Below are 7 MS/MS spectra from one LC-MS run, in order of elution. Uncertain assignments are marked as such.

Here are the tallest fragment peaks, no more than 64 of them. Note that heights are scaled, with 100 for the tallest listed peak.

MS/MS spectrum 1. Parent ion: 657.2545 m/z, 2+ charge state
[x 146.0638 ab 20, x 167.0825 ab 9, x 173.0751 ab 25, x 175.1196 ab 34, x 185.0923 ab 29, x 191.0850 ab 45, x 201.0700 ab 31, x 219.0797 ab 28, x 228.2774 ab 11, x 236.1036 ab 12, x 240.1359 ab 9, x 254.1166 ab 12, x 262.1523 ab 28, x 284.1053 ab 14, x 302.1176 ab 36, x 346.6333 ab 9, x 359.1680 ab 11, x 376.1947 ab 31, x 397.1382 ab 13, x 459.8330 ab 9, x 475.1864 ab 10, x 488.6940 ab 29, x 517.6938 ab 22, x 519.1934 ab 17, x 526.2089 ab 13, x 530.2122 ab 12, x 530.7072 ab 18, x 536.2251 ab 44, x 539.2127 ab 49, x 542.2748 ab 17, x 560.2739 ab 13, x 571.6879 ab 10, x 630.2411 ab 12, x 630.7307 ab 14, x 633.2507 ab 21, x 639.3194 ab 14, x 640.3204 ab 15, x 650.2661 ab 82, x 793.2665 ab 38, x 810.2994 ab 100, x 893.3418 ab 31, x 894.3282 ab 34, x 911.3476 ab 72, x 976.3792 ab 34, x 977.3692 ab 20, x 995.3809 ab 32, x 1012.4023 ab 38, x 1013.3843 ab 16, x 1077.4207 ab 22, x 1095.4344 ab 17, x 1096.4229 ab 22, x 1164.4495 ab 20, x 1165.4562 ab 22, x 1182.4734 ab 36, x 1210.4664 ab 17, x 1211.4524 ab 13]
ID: MST[-18.0106]TTC[+57.0215]NC[+57.0215]NSR
Confidence: probable, 90%
Ion assignments: int. T[-18.0106]T-H2O at 167.0825; y1 at 175.1196; int. T[-18.0106]T at 185.0923; a2 at 191.0850; b2-H2O at 201.0700; b2 at 219.0797; y2 at 262.1523; b3-H2O at 284.1053; b3 at 302.1176; y3-NH3 at 359.1680; y3 at 376.1947; y6-NH3++ at 397.1382; y4-NH3 at 519.1934; y4 at 536.2251; y9-H2O++ at 539.2127; y5 at 650.2661; y6-NH3 at 793.2665; y6 at 810.2994; y7-H2O at 893.3418; y7-NH3 at 894.3282; y7 at 911.3476; y8 at 1012.4023; y9-H2O at 1077.4207; y9 at 1095.4344; y10-H2O at 1164.4495; y10-H2O isotope at 1165.4562; y10 at 1182.4734

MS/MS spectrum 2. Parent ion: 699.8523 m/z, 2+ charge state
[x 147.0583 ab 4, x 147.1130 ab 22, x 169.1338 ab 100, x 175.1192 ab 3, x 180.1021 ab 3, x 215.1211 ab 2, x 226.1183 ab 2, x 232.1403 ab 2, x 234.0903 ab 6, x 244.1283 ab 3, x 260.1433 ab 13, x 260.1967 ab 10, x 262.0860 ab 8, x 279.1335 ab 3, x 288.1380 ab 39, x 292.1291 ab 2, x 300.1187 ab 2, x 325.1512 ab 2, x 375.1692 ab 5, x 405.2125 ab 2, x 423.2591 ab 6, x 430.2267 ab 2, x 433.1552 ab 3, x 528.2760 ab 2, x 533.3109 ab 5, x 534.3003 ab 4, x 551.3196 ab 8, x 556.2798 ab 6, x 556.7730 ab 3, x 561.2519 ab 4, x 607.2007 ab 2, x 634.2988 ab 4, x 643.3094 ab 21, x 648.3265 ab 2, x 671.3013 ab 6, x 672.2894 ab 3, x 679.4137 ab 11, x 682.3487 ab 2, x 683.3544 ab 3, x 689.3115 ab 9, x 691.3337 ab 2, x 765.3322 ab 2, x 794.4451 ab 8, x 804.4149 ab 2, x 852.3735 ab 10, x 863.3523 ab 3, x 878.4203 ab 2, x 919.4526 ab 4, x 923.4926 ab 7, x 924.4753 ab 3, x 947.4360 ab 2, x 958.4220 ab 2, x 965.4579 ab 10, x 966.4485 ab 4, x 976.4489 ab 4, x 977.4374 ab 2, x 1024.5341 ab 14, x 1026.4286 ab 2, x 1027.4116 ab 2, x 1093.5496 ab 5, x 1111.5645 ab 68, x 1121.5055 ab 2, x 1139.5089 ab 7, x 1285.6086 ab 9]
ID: no peptide assigned

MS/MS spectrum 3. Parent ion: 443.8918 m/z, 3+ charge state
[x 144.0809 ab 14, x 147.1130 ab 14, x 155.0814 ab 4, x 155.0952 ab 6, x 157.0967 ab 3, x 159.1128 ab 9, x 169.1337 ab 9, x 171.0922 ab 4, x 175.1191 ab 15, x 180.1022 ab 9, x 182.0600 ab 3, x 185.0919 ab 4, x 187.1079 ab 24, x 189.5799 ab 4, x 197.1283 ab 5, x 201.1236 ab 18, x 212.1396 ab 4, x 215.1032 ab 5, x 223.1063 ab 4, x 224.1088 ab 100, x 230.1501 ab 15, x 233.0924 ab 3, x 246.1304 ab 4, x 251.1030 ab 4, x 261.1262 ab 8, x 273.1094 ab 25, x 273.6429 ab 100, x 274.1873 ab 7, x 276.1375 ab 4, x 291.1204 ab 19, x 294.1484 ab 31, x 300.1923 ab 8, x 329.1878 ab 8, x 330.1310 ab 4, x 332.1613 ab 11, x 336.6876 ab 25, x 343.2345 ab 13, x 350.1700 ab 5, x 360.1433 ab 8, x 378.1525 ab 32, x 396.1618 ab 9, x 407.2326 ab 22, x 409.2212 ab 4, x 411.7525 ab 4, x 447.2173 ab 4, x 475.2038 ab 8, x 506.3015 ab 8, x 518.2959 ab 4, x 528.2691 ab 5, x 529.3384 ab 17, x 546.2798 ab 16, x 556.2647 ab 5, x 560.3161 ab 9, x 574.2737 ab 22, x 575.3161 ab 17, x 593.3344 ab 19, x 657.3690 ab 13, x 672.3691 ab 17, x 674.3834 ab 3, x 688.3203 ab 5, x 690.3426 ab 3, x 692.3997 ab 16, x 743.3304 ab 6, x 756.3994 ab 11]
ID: HH[+15.9949]SPVYSVIM[+15.9949]K
Confidence: uncertain, 40%
Alternatives: H[+15.9949]HSPVYSVIM[+15.9949]K (outside chance, 35%)
Ion assignments, assuming the first: y1 at 147.1130; b3++ at 189.5799; y2-CH4SO at 230.1501; b2-H2O at 273.1094; y2-H2O at 276.1375; b2 at 291.1204; y2 at 294.1484; int. SVI at 300.1923; int. VYS-H2O at 332.1613; y3-CH4SO at 343.2345; int. VYS at 350.1700; b3-H2O at 360.1433; b3 at 378.1525; y3 at 407.2326; b4 at 475.2038; y4 at 506.3015; y5-CH4SO at 529.3384; a5 at 546.2798; b5-H2O at 556.2647; b5 at 574.2737; y5 at 593.3344; y6-CH4SO at 692.3997; y6 at 756.3994

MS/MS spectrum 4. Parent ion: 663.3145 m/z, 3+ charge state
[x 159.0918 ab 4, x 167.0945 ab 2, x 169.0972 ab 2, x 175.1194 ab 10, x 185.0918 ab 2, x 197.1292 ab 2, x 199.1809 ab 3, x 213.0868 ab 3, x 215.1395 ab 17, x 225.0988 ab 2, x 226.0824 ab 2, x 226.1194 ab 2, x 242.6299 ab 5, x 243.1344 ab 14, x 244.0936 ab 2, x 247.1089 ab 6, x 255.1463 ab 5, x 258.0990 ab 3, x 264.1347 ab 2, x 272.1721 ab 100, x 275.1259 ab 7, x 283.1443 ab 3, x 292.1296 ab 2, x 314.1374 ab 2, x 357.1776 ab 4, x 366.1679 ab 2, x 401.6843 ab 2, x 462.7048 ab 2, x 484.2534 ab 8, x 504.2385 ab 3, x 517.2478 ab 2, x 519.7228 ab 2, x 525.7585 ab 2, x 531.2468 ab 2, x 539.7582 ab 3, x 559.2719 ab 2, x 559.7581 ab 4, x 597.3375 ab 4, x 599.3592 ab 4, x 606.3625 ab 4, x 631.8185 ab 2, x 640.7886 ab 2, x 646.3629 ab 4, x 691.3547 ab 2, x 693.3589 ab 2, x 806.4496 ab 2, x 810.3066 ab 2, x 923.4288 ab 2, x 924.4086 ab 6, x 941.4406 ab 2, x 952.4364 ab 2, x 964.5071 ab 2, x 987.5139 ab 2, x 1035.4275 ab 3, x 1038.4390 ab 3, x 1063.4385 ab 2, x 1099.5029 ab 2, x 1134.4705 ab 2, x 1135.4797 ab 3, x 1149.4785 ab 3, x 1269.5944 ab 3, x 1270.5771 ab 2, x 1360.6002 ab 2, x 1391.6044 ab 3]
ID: LENPQHGNFNEQ[-17.0265]LPDPR
Confidence: uncertain, 60%
Alternatives: LENPQHGN[-17.0265]FNEQLPDPR (outside chance, 5%); LENPQHGNFN[-17.0265]EQLPDPR (outside chance, 5%)
Ion assignments, assuming the first: y1 at 175.1194; int. PD-CO at 185.0918; int. PD at 213.0868; a2 at 215.1395; int. EN-H2O at 226.0824; int. PQ at 226.1194; y4++ at 242.6299; b2 at 243.1344; int. EN at 244.0936; y2-NH3 at 255.1463; y2 at 272.1721; b3 at 357.1776; y4 at 484.2534; y5 at 597.3375; b11++ at 640.7886; y11 at 1269.5944; b12 at 1391.6044

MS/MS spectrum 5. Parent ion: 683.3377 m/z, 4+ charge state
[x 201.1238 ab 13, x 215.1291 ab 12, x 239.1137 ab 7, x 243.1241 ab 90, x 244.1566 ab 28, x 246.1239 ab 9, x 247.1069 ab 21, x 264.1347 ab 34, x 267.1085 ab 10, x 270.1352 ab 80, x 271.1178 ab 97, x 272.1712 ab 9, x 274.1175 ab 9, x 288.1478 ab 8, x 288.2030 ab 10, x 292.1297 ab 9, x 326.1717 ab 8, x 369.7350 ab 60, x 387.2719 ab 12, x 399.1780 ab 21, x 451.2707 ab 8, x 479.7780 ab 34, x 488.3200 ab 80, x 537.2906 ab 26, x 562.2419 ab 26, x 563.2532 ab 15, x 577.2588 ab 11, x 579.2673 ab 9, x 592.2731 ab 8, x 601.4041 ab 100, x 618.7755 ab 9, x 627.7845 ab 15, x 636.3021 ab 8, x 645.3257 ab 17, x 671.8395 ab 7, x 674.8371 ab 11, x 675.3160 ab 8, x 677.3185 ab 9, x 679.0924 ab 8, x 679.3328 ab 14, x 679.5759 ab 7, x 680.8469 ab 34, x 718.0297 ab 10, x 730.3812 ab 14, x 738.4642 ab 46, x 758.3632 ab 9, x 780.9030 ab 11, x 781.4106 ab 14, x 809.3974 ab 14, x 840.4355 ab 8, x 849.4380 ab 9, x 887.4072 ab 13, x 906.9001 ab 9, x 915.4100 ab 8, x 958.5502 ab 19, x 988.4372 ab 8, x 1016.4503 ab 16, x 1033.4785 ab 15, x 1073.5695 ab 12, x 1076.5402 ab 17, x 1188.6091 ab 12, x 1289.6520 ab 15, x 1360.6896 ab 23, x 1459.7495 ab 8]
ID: not identified

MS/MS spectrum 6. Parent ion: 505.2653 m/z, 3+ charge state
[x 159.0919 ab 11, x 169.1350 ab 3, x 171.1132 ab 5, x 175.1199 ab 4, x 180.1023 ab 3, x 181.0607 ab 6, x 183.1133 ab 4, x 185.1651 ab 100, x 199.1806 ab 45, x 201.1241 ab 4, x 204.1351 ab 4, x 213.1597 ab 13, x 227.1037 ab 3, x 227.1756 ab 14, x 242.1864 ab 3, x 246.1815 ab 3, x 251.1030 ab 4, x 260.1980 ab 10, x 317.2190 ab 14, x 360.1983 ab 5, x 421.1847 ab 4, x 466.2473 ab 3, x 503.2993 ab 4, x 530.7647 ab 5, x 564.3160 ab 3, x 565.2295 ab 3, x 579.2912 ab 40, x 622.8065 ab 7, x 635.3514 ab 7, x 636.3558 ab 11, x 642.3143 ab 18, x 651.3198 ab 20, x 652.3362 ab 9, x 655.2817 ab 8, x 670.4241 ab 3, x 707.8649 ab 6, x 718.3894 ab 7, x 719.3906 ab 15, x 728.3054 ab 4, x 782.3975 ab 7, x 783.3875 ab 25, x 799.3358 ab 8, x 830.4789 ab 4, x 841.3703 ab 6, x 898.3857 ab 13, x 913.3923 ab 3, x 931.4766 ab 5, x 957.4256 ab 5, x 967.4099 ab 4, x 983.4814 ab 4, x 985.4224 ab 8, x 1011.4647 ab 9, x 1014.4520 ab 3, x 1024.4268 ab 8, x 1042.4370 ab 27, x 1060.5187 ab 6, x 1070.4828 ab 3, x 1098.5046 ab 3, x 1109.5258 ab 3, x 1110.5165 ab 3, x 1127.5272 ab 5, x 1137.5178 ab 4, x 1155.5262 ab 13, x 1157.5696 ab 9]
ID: VIGSPEH[+57.0215]YAWGIK
Confidence: favoured, 75%
Ion assignments: W immonium at 159.0919; int. IG at 171.1132; a2 at 185.1651; b2 at 213.1597; int. PE at 227.1037; a3 at 242.1864; y2 at 260.1980; y3 at 317.2190; int. PEH[+57.0215] at 421.1847; y7++ at 466.2473; y4 at 503.2993; y8++ at 530.7647; y9++ at 579.2912; y10++ at 622.8065; y11-H2O++ at 642.3143; y11++ at 651.3198; int. PEH[+57.0215]YA at 655.2817; y12++ at 707.8649; y7 at 931.4766; y8 at 1060.5187; y9 at 1157.5696

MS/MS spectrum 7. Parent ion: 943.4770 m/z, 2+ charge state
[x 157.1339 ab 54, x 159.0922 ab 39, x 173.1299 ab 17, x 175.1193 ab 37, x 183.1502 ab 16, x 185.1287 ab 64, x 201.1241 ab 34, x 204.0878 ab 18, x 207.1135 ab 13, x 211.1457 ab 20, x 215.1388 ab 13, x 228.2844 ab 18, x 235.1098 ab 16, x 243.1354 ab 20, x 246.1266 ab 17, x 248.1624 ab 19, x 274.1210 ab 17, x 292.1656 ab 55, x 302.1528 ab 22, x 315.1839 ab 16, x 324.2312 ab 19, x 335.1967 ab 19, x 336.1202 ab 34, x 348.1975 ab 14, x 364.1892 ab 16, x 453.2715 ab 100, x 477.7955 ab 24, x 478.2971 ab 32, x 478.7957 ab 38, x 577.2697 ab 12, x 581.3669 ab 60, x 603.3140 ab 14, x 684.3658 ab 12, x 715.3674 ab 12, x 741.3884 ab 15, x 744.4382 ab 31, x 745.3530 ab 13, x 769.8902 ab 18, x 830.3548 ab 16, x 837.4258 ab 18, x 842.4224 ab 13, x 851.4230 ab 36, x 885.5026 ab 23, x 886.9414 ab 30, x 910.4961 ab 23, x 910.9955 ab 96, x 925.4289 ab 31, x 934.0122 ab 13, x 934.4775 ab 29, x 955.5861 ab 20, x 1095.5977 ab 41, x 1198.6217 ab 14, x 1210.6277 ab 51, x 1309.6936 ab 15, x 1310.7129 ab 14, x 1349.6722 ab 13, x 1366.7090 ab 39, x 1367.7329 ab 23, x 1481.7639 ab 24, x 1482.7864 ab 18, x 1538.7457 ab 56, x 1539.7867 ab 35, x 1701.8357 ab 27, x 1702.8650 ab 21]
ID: IAYGDGVDKHTD[-18.0106]LVSWK
Confidence: outside chance, 10%
Alternatives: IAYGDGVDKHT[-18.0106]DLVSWK (outside chance, 10%); IAYGDGVDKHTDLVS[-18.0106]WK (outside chance, 5%)
Ion assignments, assuming the first: a2 at 157.1339; W immonium at 159.0922; b2 at 185.1287; y2-H2O at 315.1839; int. YGD at 336.1202; b3 at 348.1975; b6 at 577.2697; y13++ at 741.3884; y14++ at 769.8902; y15-H2O++ at 842.4224; y15++ at 851.4230; y16++ at 886.9414; prec-H2O++ at 934.4775; y9 at 1095.5977; y10 at 1210.6277; y11 at 1309.6936; b13-H2O at 1349.6722; y12 at 1366.7090; y13 at 1481.7639; y14 at 1538.7457; y15 at 1701.8357

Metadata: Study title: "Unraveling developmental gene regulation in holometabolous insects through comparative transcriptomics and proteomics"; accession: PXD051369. Biological source: Bombyx mori. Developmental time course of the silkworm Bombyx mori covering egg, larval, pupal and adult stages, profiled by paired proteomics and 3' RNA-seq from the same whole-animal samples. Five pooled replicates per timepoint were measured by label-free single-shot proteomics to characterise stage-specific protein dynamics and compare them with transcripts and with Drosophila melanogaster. The sample: material: whole animal; time: egg, freshly laid (white); stage: egg. Proteins were proteolysed with trypsin. Measured on Orbitrap Exploris 480 (HCD).